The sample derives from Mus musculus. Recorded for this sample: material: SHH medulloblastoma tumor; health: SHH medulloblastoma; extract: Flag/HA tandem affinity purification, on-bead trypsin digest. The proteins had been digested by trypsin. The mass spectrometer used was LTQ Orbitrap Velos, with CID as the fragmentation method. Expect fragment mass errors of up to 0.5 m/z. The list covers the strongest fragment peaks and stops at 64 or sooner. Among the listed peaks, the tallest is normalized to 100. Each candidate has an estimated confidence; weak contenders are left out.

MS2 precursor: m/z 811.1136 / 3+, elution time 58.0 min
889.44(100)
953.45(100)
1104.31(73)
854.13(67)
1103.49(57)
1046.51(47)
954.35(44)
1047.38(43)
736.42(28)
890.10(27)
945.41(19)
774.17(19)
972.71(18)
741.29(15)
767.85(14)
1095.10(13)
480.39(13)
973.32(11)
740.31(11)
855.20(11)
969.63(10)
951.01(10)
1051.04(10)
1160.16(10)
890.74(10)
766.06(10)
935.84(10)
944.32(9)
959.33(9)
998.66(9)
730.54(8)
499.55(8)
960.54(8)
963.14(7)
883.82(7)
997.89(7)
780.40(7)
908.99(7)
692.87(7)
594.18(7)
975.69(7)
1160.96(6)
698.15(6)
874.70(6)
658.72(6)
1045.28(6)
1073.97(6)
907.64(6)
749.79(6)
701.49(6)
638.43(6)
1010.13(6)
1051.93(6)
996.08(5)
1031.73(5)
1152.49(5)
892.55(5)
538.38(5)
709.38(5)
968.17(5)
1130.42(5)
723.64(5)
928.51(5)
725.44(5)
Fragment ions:
y8²⁺ 480.39
y12²⁺ 740.31
y15²⁺ 889.44
y17²⁺ 1046.51
y18²⁺ 1103.49
b6-NH3 709.38
b8 or y16²⁺ 953.45
Likeliest peptide: ILNWQALNYEINGYVVIRPR
Confidence: 60%
Precursor neutral mass: 2430.319 Da